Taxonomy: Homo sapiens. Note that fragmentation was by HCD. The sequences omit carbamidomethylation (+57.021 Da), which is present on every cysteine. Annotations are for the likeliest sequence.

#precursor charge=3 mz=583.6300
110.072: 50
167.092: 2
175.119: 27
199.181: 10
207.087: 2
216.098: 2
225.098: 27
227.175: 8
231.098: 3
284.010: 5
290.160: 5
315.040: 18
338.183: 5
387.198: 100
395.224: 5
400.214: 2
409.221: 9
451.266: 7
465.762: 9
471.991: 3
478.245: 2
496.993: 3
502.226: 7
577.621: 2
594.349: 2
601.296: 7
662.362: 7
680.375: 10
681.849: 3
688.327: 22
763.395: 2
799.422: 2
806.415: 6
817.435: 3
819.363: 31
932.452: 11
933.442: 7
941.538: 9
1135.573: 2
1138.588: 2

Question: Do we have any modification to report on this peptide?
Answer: None.

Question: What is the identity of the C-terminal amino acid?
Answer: The residue is arginine (R).

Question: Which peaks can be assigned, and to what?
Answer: 175.119: y(1)+ +R | 387.198: y(3)+ +PD | 502.226: y(4)+ +D | 601.296: y(5)+ +V | 688.327: y(6)+ +S | 819.363: y(7)+ +M | 932.452: y(8)+ +L | 806.415: y(15)++ | 225.098: b(2)+ +HS | 338.183: b(3)+ +L | 451.266: b(4)+ +I | 680.375: b(7)+ +ATG | 817.435: b(8)+ +H | 409.221: b(8)++ | 465.762: b(9)++ +L | 681.849: b(13)++ | 207.087: b(2)-H2O+ | 662.362: b(7)-H2O+ | 799.422: b(8)-H2O+ | 400.214: b(8)-H2O++ | 577.621: precursor-H2O+++ | 199.181: internal LI-CO | 227.175: internal LI | 110.072: H immonium

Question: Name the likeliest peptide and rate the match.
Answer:
1. HSLIATGHLMSVDPDR 99%

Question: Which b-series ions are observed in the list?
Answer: b2, b3, b4, b7, b8, b9 and b13.

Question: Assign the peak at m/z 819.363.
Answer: m/z 819.363 is y(7)+: the last 7 residues (MSVDPDR), charge 1+.

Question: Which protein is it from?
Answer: Pre-rRNA-processing protein TSR1 homolog (TSR1, Q2NL82), residues 676 to 691.

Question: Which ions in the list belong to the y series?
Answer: y1, y3, y4, y5, y6, y7, y8 and y15.